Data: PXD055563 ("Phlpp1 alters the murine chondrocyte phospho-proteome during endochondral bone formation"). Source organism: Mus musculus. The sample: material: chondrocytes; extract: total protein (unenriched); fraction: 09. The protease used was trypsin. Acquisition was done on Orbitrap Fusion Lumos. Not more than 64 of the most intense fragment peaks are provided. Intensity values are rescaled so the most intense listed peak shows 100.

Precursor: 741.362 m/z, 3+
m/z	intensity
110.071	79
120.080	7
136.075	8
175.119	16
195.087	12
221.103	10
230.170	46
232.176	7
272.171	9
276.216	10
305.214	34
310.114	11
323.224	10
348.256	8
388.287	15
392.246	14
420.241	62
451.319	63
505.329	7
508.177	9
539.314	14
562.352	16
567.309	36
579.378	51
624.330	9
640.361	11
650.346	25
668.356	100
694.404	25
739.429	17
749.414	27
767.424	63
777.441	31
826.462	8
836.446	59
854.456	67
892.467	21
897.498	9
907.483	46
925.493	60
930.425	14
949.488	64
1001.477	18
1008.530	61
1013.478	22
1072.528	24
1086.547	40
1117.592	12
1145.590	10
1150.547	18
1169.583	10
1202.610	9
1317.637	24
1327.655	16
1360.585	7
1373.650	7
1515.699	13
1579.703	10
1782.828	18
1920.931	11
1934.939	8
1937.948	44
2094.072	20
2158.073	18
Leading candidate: (+304.21)-DFTVSAM(+15.99)HGDM(+15.99)DQK(+304.21)
Posterior probability: 0.99
Alternatives: none found
Backbone bonds with an ion: 11 of 13 | Organism: Mus musculus | Neutral mass: 2221.064 Da | Order taken from the database: G9-M11
Labelled peaks:
m/z 668.356: b3
m/z 110.071: imm H
m/z 854.456: b5
m/z 949.488: y6-CH4SO
m/z 451.319: y1
m/z 767.424: b4
m/z 420.241: b1
m/z 1008.530: b7-CH4SO
m/z 925.493: b6
m/z 836.446: b5-H2O
m/z 579.378: y2
m/z 907.483: b6-H2O
m/z 1086.547: y7-CH4SO
m/z 567.309: b2
m/z 305.214: intact tag
m/z 777.441: y4-CH4SO
m/z 749.414: b4-H2O
m/z 650.346: b3-H2O
m/z 694.404: y3
m/z 1072.528: b7
m/z 1317.637: b10-CH4SO
m/z 1013.478: y6
m/z 892.467: y5-CH4SO
m/z 1150.547: y7
m/z 739.429: a4
m/z 562.352: y2-NH3
m/z 392.246: a1
m/z 539.314: a2
m/z 195.087: internal HG
m/z 310.114: internal HGD
m/z 640.361: a3
m/z 1145.590: b8-CH4SO
m/z 1579.703: b12-CH4SO
m/z 897.498: a6
m/z 1202.610: b9-CH4SO
m/z 826.462: a5
m/z 120.080: imm F